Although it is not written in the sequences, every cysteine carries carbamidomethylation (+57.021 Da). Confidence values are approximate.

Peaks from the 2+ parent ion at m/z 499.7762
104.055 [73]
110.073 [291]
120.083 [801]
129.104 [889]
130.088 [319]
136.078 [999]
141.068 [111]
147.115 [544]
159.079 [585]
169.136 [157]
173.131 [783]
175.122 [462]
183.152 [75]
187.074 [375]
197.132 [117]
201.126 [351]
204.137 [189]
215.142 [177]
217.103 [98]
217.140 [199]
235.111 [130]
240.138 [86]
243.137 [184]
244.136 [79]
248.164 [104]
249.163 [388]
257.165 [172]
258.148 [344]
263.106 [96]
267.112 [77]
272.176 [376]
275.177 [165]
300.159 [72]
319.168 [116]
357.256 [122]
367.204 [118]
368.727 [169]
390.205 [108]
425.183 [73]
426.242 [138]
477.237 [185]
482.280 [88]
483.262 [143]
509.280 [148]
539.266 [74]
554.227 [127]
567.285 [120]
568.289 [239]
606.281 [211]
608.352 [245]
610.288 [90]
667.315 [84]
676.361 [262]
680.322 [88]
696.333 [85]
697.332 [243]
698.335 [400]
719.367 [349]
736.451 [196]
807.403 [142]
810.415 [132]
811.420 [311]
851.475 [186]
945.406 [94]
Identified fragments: 147.115 -> y1 | 248.164 -> y2 | 509.280 -> y4 | 608.352 -> y5 | 736.451 -> y6 | 368.727 -> y6^2 | 851.475 -> y7 | 426.242 -> y7^2 | 263.106 -> b2 | 129.104 -> y1-18 | 130.088 -> y1-17 | 235.111 -> a2 | 120.083 -> imm F
Possible peptides:
  FDKVNFTK (0.99)
PTMs: none
Formula: C47H71N11O13
Mass error: +14.6 ppm
Cleavages seen: 6 of 7
Taxon: Carnobacterium divergens
Precursor neutral mass: 997.538 Da
Residues whose order the peaks leave open: N5-F6

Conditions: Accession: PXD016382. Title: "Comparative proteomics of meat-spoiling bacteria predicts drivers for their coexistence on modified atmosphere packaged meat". Conditions of this sample: material: bacterial cells; medium: meat simulation medium; time: exponential growth phase. Proteolysis was carried out with trypsin. MS/MS on Q Exactive HF-X, fragmentation by HCD.